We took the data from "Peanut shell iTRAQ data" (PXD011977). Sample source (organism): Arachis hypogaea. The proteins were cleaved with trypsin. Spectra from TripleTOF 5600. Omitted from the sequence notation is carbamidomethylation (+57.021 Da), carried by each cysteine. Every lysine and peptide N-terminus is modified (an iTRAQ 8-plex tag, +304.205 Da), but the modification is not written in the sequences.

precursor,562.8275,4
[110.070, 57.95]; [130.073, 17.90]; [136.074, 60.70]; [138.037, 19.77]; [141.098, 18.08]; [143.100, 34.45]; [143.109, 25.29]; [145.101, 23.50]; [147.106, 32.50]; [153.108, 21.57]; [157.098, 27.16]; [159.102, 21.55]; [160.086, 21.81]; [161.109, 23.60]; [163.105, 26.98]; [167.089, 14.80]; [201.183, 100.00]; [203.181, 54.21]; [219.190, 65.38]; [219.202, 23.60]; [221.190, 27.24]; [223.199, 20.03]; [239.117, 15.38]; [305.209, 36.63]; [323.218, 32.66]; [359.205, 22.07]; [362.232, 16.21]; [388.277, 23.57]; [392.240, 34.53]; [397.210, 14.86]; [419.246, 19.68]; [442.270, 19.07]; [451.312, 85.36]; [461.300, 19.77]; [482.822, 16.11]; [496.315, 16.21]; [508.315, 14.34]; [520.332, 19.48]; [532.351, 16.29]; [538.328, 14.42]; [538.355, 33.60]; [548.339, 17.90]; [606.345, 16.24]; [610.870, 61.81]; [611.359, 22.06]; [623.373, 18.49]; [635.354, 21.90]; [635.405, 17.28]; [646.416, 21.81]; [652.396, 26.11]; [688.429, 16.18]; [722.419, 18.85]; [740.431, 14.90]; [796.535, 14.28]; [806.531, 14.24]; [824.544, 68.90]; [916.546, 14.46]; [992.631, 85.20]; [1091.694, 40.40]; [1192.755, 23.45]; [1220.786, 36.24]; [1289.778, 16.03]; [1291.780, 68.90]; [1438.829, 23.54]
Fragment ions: 451.31 y1, 538.36 y2, 652.40 y3, 392.24 b1, 824.54 b2, 461.30 b3++, 992.63 b4, 1091.69 b5, 610.87 b6++, 1291.78 b7, 1438.83 b8, 520.33 y2-H2O, 635.35 y3-NH3, 806.53 b2-H2O, 796.54 a2, 305.21 whole tag
Candidates:
#1 SKPAVEAFASNSK (confidence 99%)
Formula: C79[13C]21H166N25[15N]3O29 | Precursor mass error: -8.1 ppm | Stretches of unproven order: A9-S10